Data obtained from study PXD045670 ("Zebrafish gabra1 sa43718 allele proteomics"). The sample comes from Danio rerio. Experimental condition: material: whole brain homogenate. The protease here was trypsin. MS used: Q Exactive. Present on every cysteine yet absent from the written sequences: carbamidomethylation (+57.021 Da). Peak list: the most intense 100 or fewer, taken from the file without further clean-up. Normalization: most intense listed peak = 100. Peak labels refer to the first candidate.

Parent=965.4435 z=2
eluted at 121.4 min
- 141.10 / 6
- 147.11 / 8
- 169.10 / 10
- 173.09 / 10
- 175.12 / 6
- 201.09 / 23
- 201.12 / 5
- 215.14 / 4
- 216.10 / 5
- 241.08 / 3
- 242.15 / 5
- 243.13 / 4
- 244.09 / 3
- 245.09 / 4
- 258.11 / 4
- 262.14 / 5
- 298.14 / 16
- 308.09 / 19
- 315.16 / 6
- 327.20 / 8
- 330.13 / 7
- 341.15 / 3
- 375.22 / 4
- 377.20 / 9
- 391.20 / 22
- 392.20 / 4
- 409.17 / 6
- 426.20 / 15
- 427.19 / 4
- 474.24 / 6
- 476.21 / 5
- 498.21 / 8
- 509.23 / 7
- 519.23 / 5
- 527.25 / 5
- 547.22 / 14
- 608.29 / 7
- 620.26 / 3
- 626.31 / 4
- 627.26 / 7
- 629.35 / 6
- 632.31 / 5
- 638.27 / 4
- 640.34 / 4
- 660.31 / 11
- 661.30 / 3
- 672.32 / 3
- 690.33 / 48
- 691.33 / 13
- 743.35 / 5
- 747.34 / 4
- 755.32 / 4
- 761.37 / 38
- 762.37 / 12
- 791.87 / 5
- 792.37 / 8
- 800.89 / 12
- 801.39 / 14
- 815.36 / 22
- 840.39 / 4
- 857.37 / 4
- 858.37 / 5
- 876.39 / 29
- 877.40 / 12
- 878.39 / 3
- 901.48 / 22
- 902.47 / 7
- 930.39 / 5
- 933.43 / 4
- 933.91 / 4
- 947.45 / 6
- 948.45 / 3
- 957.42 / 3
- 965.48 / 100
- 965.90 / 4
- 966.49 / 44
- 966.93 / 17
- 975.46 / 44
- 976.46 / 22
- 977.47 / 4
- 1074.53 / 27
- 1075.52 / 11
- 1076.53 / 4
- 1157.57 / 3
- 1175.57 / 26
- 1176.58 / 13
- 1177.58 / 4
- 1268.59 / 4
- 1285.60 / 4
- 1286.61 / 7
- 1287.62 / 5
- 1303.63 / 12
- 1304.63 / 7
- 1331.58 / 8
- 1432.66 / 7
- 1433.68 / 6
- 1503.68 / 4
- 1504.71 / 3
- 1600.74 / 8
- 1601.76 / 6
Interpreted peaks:
141.10 → internal PA-CO
147.11 → y1
169.10 → internal PA
173.09 → a2
201.09 → b2
201.12 → internal TV
258.11 → internal EQ
298.14 → internal EPA
330.13 → b3
377.20 → y3
409.17 → b4-H2O
426.20 → internal PAEQ
498.21 → b5
527.25 → internal PAEQT
627.26 → b6
672.32 → y6-H2O
690.33 → y6
691.33 → y6 iso1
743.35 → y7-H2O
755.32 → b7
761.37 → y7
762.37 → y7 iso1
791.87 → y15-H2O(2+)
792.37 → y15-NH3(2+)
800.89 → y15(2+)
801.39 → y15(2+) iso1
858.37 → y8-H2O
876.39 → y8
877.40 → y8 iso1
975.46 → y9
976.46 → y9 iso1
977.47 → y9 iso2
1074.53 → y10
1075.52 → y10 iso1
1076.53 → y10 iso2
1157.57 → y11-H2O
1175.57 → y11
1285.60 → y12-H2O
1286.61 → y12-NH3
1287.62 → y12-NH3 iso1
1303.63 → y12
1304.63 → y12 iso1
1432.66 → y13
Peptide: AEEPAEQTVVDAPSETEK - strong, 90%
Modifications: none; Mass error: -6.6 ppm; Share of listed intensity explained: 51%; Bond coverage: 12 of 17; Protein: A kinase (PRKA) anchor protein 12b (akap12b, A0A0R4IC31); Location: 209-226; Species: Danio rerio